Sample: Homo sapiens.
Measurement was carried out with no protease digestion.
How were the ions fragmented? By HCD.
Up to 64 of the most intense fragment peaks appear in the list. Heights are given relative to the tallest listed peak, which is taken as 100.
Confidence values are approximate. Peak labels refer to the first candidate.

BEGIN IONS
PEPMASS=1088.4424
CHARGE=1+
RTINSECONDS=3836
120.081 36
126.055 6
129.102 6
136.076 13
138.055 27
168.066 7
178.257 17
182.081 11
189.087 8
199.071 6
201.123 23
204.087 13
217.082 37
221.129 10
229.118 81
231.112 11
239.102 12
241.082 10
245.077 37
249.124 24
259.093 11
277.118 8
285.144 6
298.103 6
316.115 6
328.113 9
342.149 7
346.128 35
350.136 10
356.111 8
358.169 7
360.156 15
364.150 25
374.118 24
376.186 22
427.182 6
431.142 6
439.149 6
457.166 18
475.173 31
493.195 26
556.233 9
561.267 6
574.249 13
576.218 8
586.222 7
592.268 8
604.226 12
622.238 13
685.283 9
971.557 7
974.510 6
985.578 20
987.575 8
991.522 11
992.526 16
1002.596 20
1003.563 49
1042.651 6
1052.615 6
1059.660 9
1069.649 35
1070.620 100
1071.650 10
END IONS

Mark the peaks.
y(1) +Y: 182.08
y(2) +G: 239.10
b(2) +VE: 229.12
b(3) +F: 376.19
y(3)-H2O: 350.14
b(5)-H2O: 574.25
a(2): 201.12
internal-EEG-H2O: 298.10
internal-EEG: 316.12
internal-DEE-H2O: 356.11
internal-FTD: 364.15
internal-DEE: 374.12
internal-DEEG: 431.14
internal-EFTD: 493.20
imm F: 120.08
imm Y: 136.08

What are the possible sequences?
VEFTDEEGY
Certainty: 0.99

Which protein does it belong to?
Splicing factor 3A subunit 3 (SF3A3, Q12874), residues 128 to 136.

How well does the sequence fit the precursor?
The m/z should be 1088.4419 in theory, so the error is +0.5 ppm.

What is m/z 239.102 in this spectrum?
m/z 239.102, ion y(2), the last 2 residues (GY), charge 1+.

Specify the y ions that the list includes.
y1 and y2.